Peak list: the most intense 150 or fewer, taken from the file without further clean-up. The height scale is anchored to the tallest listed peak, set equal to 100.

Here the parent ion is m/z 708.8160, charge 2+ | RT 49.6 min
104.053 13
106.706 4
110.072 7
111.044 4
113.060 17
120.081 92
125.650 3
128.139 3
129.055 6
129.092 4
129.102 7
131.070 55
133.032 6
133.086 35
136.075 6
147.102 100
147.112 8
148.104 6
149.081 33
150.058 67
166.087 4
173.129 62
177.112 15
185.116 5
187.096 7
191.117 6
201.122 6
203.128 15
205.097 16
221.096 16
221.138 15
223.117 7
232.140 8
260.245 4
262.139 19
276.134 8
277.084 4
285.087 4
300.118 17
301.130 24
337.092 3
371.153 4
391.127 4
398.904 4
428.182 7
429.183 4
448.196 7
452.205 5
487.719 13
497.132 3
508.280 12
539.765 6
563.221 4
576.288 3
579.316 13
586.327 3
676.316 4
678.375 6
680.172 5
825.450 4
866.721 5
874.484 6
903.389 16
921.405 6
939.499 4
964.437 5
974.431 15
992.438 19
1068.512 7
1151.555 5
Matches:
#1 YHFDLSGTAFGAM (confident)
Mods: none
Elemental formula: C65H89N15O19S
Error: -0.4 ppm
Matched intensity: 34%
Peptide ends: one end was not made by the enzyme
Stretches of unproven order: Y1-H2, S6-T8, F10-G11
Interpreted peaks: 150.06 = y1, 221.10 = y2, 301.13 = b2, 448.20 = b3, 563.22 = b4, 676.32 = b5, 921.41 = b8, 992.44 = b9, 903.39 = b8-H2O, 452.21 = b8-H2O 2+, 974.43 = b9-H2O, 487.72 = b9-H2O 2+, 276.13 = internal AFG, 104.05 = imm. M, 110.07 = imm. H, 120.08 = imm. F, 136.08 = imm. Y

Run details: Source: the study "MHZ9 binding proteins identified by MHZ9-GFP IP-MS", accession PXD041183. The material is from Oryza sativa. Recorded for this sample: material: etiolated seedlings; treatment: ethylene; dose: 10 μL/L; time: 8 h ethylene, 2-day-old seedlings; extract: GFP-Trap immunoprecipitation. For digestion, trypsin was used. Data were collected on Q Exactive.